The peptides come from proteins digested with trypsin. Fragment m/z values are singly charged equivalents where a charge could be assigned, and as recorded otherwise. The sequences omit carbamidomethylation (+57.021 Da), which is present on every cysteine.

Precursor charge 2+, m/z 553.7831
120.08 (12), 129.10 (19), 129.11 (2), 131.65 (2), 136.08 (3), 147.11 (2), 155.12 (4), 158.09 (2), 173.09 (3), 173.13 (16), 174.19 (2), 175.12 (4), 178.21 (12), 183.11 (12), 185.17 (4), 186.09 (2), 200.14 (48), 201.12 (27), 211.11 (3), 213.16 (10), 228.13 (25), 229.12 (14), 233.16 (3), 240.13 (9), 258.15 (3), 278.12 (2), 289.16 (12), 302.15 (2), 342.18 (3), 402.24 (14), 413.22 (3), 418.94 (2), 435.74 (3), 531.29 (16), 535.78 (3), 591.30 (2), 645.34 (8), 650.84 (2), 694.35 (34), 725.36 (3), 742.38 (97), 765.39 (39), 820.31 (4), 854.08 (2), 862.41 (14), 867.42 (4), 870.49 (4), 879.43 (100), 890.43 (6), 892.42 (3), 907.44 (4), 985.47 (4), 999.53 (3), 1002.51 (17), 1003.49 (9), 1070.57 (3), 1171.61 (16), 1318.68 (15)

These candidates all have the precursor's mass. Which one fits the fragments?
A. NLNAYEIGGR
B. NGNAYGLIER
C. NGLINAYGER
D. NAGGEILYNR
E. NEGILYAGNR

A, peptide NLNAYEIGGR.

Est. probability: 99%
Annotation: 129.11 immonium R; 136.08 immonium Y; 158.09 y1-NH3; 175.12 y1; 186.09 int. NA; 200.14 a2; 211.11 b2-NH3; 228.13 b2; 289.16 y3; 342.18 b3; 402.24 y4; 413.22 b4; 531.29 y5; 694.35 y6; 765.39 y7; 862.41 y8-NH3; 879.43 y8